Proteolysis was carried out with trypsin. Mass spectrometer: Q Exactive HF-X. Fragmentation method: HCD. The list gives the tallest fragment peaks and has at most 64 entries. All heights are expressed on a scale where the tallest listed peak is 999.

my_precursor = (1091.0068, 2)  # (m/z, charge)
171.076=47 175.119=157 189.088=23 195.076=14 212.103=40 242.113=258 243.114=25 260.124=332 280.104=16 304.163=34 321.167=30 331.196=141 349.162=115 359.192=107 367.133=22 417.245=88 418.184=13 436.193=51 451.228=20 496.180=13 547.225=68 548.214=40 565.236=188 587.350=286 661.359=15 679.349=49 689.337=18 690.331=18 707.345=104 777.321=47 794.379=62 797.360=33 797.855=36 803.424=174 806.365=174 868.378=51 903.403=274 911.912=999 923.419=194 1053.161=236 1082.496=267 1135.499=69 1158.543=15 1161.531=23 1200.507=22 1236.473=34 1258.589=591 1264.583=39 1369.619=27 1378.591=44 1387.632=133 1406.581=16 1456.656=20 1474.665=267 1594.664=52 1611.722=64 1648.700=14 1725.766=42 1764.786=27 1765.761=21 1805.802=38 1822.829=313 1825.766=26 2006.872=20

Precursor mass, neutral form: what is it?
The calculation (m/z − 1.00728) × 2 returns 2179.999 Da.

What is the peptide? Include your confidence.
TSAVPNHSEPDQDTDAVLER - 99%

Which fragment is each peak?
171.076 is b2-H2O | 175.119 is y1 | 189.088 is b2 | 212.103 is internal PN | 242.113 is b3-H2O | 260.124 is b3 | 304.163 is y2 | 331.196 is a4 | 349.162 is internal PNH | 359.192 is b4 | 417.245 is y3 | 436.193 is internal PNHS | 565.236 is internal PNHSE | 587.350 is y5 | 679.349 is a7 | 689.337 is b7-H2O | 707.345 is b7 | 794.379 is b8 | 797.360 is y14-H2O^2 | 797.855 is y14-NH3^2 | 803.424 is y7 | 806.365 is y14^2 | 903.403 is y16-NH3^2 | 911.912 is y16^2 | 923.419 is b9 | 1082.496 is precursor-NH3^2 | 1135.499 is b11 | 1161.531 is y10 | 1258.589 is y11 | 1369.619 is y12-H2O | 1378.591 is b13 | 1387.632 is y12 | 1456.656 is y13-H2O | 1474.665 is y13 | 1594.664 is b15 | 1611.722 is y14 | 1725.766 is y15 | 1805.802 is y16-NH3 | 1822.829 is y16

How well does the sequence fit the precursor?
The expected m/z is 1091.0064, making the error +0.4 ppm.

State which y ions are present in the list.
y1, y2, y3, y5, y7, y10, y11, y12, y13, y14, y15 and y16.

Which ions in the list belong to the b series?
b2, b3, b4, b7, b8, b9, b11, b13 and b15.